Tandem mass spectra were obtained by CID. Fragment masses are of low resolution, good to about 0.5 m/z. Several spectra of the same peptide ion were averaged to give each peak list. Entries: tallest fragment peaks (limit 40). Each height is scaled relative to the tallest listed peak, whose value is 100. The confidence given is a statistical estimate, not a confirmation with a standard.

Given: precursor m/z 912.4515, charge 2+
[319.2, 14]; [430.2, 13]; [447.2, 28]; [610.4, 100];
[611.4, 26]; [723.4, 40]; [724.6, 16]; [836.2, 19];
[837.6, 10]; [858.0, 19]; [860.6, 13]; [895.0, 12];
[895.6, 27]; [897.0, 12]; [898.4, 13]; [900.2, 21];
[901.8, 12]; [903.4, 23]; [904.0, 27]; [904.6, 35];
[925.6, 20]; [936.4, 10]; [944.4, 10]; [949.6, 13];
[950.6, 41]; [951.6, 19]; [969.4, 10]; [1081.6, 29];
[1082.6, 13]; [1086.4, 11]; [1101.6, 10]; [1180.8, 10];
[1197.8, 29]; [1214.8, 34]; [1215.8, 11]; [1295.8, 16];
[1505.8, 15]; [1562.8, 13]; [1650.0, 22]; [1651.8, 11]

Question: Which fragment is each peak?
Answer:
m/z 319.2: y3
m/z 430.2: y4-17
m/z 447.2: y4
m/z 610.4: y5
m/z 611.4: y5 M+1
m/z 723.4: y6
m/z 724.6: y6 M+1
m/z 903.4: precursor-18^2
m/z 950.6: y8
m/z 951.6: y8 M+1
m/z 1081.6: y9
m/z 1082.6: y9 M+1
m/z 1101.6: b10
m/z 1180.8: y10
m/z 1214.8: b11
m/z 1215.8: b11 M+1
m/z 1295.8: y11
m/z 1505.8: b13
m/z 1562.8: b14

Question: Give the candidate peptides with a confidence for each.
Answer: NDSVLDVMNLIYQGSR
Certainty: confident
Alternatives: none close

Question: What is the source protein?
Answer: Piwi-like protein 2 (piwil2, A2CEI6), residues 460 to 475.

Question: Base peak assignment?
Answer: The peak at m/z 610.4 belongs to y5, i.e. the last 5 residues (YQGSR), charge 1+.

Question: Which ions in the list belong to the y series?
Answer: y3, y4, y5, y6, y8, y9, y10 and y11.

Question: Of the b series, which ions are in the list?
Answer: b10, b11, b13 and b14.